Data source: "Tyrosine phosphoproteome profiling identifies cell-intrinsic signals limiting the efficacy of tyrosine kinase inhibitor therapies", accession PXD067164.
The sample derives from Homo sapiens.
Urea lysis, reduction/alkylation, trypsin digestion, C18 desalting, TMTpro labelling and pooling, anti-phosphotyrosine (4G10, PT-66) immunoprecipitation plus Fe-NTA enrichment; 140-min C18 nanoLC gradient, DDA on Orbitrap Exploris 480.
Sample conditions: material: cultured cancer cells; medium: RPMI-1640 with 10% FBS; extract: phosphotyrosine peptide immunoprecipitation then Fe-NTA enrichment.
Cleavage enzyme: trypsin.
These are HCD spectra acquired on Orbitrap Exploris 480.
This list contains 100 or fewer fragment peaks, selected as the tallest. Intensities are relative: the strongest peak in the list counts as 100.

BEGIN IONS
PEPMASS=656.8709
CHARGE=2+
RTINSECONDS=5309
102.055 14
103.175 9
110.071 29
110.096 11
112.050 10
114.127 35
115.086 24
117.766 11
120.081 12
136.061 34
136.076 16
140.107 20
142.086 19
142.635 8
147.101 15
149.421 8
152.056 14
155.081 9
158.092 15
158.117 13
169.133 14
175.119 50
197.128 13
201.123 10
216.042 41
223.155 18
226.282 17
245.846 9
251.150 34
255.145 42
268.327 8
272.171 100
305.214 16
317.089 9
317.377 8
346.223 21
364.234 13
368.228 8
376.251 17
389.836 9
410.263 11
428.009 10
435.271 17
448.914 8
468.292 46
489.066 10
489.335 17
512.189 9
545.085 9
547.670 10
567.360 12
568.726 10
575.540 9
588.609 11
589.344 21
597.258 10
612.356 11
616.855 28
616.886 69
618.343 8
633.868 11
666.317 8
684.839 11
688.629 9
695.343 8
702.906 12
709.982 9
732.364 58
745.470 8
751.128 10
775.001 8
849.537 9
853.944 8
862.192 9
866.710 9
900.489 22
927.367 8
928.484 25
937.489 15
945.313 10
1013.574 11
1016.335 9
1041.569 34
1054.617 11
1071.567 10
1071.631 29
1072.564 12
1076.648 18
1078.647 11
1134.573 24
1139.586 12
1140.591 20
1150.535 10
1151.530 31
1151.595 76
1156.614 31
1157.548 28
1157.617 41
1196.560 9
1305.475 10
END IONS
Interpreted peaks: Y immonium = 136.08, y1-NH3 = 158.09, y1 = 175.12, Y(ph) immonium = 216.04, y2-NH3 = 255.15, y2 = 272.17, tag ion = 305.21, y3-NH3 = 368.23, b1 = 376.25, b2 = 489.34, b3 = 732.36, a5 = 900.49, b5 = 928.48, y7 = 937.49, a6 = 1013.57, b6 = 1041.57
Interpretation: (+304.21)-ALY(+79.97)PVIPR - very high, 99%
Modifications: a TMTpro tag on the N-terminus and phosphorylation on Y3 | Elemental formula: C53[13C]7H99N12[15N]2O16P | Calculated mass: 1311.7277 Da | Precursor error: -0.3 ppm | Intensity explained: 27% | Cleavages seen: 6 of 7 | Neutral mass: 1311.727 Da | Stretches of unproven order: P4-V5